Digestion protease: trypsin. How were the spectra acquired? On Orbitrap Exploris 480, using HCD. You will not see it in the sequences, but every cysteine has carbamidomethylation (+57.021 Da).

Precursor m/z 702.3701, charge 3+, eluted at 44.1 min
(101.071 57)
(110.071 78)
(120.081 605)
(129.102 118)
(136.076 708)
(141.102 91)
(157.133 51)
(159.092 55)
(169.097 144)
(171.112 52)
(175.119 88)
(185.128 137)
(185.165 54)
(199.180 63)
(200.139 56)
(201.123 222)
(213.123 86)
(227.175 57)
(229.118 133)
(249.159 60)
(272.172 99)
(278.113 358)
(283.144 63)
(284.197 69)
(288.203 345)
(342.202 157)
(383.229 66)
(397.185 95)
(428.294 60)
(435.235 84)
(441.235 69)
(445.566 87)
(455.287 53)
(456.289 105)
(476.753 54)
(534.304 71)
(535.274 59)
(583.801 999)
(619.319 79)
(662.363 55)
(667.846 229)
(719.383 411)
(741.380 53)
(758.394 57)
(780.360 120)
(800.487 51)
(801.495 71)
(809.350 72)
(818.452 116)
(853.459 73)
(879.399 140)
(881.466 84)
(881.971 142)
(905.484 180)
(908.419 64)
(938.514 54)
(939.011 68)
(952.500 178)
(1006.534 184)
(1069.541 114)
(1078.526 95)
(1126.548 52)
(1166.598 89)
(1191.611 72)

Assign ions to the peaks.
- Imm-Q, 101.071
- Imm-H, 110.071
- Imm-F, 120.081
- Imm-Y, 136.076
- a2, 157.133
- y1, 175.119
- b2, 185.128
- y2, 272.172
- y3, 435.235
- b9^2, 441.235
- b10^2, 476.753
- y4, 534.304
- y5, 662.363
- y12-18^2, 667.846
- y6, 719.383
- y7, 818.452
- b9, 881.466
- y8, 905.484
- b10, 952.500
- y9, 1006.534

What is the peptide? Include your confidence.
IAGHLGFGQAFTSVGQVYPR
Estimated confidence: high

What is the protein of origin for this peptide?
Adenylosuccinate lyase (C0Q92_28685, A0A8G1ZMA1, Streptomyces albidoflavus), residues 221 to 240; it is shared, with other genes numbering 3.

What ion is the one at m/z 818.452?
That peak, m/z 818.452, is y7: the last 7 residues (VGQVYPR), charge 1+.

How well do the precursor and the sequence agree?
The deviation from the calculated m/z of 702.3691 is +1.5 ppm.

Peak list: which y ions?
y1, y2, y3, y4, y5, y6, y7, y8 and y9.